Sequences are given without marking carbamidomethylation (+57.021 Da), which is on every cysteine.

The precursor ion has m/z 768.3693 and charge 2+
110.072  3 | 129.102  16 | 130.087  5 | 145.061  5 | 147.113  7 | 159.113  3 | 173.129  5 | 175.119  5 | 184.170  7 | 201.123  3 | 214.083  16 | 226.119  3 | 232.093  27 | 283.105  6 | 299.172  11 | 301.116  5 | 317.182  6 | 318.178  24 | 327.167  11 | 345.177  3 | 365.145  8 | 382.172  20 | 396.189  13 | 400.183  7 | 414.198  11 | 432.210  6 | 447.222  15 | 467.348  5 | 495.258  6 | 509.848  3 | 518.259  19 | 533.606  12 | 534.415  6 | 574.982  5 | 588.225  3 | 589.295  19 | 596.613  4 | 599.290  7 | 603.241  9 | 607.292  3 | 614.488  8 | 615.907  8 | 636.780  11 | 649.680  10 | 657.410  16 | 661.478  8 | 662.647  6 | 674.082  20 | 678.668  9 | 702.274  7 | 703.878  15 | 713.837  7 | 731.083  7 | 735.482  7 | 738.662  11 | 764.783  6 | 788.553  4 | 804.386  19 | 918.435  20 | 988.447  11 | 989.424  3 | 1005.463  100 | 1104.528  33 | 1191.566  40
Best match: SGSLSVSNSQAAEGNK
P(correct): 0.99
Alternatives: none
Modifications: none
Monoisotopic mass: 1534.7223 Da
Precursor mass error: +1.1 ppm
Share of listed intensity explained: 58%
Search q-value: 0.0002
Source protein: Uncharacterized protein (Tb09.160.0720, Q38FW7)
Identified fragments: 129.102: y1-H2O, 130.087: y1-NH3, 145.061: b2, 147.113: y1, 173.129: SL-CO internal, 201.123: SL internal, 214.083: b3-H2O, 232.093: b3, 283.105: EGN-H2O internal, 301.116: EGN internal, 317.182: a4, 318.178: y3, 327.167: b4-H2O, 345.177: b4, 400.183: QAAE internal, 414.198: b5-H2O, 432.210: b5, 447.222: y4, 518.259: y5, 589.295: y6, 804.386: y8, 918.435: y9, 1005.463: y10, 1104.528: y11, 1191.566: y12

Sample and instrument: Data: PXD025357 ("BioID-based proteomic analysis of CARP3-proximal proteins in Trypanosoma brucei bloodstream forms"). Material from Trypanosoma brucei was analysed. Sample conditions: material: cells; time: bloodstream form. Digestion protease: trypsin. MS/MS acquired on Q Exactive. Note that fragments of known charge are reported as if singly charged.